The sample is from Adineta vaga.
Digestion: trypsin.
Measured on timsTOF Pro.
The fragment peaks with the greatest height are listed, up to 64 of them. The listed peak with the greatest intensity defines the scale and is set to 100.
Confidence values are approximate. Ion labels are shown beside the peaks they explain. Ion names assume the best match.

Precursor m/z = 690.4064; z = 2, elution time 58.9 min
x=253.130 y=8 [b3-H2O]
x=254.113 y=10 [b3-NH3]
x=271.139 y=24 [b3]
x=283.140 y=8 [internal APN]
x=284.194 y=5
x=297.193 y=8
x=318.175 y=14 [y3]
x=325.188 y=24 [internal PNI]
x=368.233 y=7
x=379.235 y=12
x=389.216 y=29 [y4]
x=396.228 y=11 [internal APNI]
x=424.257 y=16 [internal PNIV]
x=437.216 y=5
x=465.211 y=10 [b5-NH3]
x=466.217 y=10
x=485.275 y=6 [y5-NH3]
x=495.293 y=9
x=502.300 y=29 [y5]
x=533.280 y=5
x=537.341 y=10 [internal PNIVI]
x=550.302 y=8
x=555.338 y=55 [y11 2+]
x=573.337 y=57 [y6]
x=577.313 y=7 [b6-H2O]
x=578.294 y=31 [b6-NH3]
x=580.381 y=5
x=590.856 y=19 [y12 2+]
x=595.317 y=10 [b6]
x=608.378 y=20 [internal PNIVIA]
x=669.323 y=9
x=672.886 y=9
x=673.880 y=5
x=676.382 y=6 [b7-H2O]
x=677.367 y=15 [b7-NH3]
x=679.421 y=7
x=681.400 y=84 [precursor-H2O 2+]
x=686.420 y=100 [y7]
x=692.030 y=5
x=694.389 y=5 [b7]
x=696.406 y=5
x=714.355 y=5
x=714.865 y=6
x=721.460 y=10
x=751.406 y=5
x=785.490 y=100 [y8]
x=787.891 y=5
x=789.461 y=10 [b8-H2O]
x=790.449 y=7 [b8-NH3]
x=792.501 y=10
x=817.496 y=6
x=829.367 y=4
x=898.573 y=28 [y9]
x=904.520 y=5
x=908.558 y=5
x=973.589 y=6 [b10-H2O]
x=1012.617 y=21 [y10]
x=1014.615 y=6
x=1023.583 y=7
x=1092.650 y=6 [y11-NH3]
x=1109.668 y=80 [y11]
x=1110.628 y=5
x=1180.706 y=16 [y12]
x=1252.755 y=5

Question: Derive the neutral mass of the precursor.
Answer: By the relation M = (m/z − 1.00728) × 2, M is 1378.798 Da.

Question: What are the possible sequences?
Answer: QAAPNIVIALAGNK, 0.99

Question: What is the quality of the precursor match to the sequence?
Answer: A theoretical m/z of 690.4039 puts the error at +3.6 ppm.